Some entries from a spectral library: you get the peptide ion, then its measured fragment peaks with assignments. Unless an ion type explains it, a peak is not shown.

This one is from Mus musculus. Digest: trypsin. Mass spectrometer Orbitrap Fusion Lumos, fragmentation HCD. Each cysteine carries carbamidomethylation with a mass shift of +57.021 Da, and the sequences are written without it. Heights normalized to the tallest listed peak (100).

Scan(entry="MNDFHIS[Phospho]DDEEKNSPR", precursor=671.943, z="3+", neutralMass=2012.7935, mass=[639.284,704.833,892.901,835.880,636.302,473.250,778.367,487.734,361.120,421.216,272.174,579.758,1158.506,601.346,753.820,356.693,884.875,941.891,1186.461,1315.494,365.698,1057.410], rel=[100.00,23.57,20.45,15.31,15.17,13.44,11.63,9.01,7.67,6.68,6.54,5.99,5.36,5.24,5.19,5.01,4.99,4.99,4.98,4.85,4.75,4.62], ann=["parent-H3PO4(3+)","y12-H3PO4(2+)","y15-H3PO4(2+)","y14-H3PO4(2+)","y11-H3PO4(2+)","y4","y13-H3PO4(2+)","y8(2+)","b3","y7-H2O(2+)","y2","y10-H3PO4(2+)","y10-H3PO4","y5","y12(2+)","y6-H2O(2+)","y14(2+)","y15(2+)","b10-H3PO4","b11-H3PO4","y6(2+)","b9-H3PO4"])
Chance of being right: 0.99